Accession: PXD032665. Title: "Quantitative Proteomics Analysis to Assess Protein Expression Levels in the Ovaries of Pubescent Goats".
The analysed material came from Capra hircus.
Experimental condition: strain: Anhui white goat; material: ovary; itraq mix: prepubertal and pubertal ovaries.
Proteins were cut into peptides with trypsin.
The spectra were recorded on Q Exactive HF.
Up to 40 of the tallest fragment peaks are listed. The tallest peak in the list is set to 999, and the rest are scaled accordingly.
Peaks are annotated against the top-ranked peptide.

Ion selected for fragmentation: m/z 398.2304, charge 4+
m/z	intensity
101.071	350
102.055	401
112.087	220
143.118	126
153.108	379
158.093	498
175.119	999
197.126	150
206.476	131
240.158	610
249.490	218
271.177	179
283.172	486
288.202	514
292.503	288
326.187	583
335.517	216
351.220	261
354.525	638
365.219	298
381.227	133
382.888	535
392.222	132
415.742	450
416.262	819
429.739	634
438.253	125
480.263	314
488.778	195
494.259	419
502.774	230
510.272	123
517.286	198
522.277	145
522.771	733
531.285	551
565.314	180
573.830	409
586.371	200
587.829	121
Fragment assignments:
y1	175.12
y2	288.20
y3	416.26
y5	586.37
b2(3+)	206.48
b3(3+)	249.49
b4(2+)	438.25
b4(3+)	292.50
b5(2+)	502.77
b5(3+)	335.52
b6(2+)	531.29
b6(3+)	354.53
b7(2+)	587.83
b7(3+)	392.22
y1-17	158.09
y2-17	271.18
b3-17(2+)	365.22
b4-17(2+)	429.74
b5-17(2+)	494.26
b6-18(2+)	522.28
b6-17(2+)	522.77
imm Q	101.07
imm E	102.06
imm R-17	112.09
Top candidate: (itraq8)-RREEEGIQLR 65% or (itraq8)-RREEEGLQLR 35%